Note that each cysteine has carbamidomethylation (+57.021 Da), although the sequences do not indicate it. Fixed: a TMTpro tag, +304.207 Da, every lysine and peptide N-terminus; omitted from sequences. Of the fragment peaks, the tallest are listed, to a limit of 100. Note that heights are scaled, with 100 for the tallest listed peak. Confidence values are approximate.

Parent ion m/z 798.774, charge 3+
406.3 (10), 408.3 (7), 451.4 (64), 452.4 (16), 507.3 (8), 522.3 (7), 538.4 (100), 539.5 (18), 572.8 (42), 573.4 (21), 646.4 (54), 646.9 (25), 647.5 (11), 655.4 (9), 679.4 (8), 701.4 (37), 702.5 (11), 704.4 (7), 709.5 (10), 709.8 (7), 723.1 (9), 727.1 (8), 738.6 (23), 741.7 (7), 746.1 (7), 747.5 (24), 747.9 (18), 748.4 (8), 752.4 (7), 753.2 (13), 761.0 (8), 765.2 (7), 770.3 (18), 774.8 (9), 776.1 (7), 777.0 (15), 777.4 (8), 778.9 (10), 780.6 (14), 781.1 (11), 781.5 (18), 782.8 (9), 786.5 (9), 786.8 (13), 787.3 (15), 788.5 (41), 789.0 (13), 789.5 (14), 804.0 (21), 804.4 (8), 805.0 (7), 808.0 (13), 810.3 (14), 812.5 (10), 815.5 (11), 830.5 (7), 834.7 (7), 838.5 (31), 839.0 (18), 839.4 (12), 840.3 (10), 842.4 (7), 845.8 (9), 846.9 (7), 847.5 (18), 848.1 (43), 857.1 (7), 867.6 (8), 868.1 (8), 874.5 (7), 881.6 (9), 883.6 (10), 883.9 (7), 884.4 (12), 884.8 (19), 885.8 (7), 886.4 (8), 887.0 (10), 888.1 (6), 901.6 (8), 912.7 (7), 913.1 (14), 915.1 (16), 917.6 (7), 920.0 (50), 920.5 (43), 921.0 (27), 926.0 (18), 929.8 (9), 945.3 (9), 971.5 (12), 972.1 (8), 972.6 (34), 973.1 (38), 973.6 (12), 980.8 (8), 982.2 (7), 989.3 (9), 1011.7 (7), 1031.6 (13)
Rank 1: TPAQISELFDSISYSK, very strong
Mods: only the fixed ones | Elemental formula: C96[13C]14H174N20[15N]4O34 | Share of listed intensity explained: 33% | Backbone bonds with an ion: 10 of 15 | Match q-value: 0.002 | Source protein: Aminopeptidase (ANPEP, F6VKN1) | Protein positions: 463-478 | Cleavage: one end was not made by the enzyme
Interpreted peaks:
m/z 406.3: b1
m/z 451.4: y1
m/z 452.4: y1 iso1
m/z 538.4: y2
m/z 539.5: y2 iso1
m/z 572.8: b8 2+
m/z 646.4: b9 2+
m/z 701.4: y3
m/z 788.5: y4
m/z 804.0: b12 2+
m/z 815.5: b5
m/z 901.6: y5
m/z 920.0: b14-H2O 2+
m/z 972.6: b15 2+
m/z 1031.6: b7

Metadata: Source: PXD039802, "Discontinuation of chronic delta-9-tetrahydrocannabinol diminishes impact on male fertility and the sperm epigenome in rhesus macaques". The sample originates from Macaca mulatta. Recorded for this sample: run type: fraction series; material: seminal fluid; mixed conditions: pre-THC, moderate THC, heavy THC and post-discontinuation samples plus pooled reference. Protease used: trypsin. Source instrument: Orbitrap Fusion. MS2 resolution: low (0.5 m/z tolerance).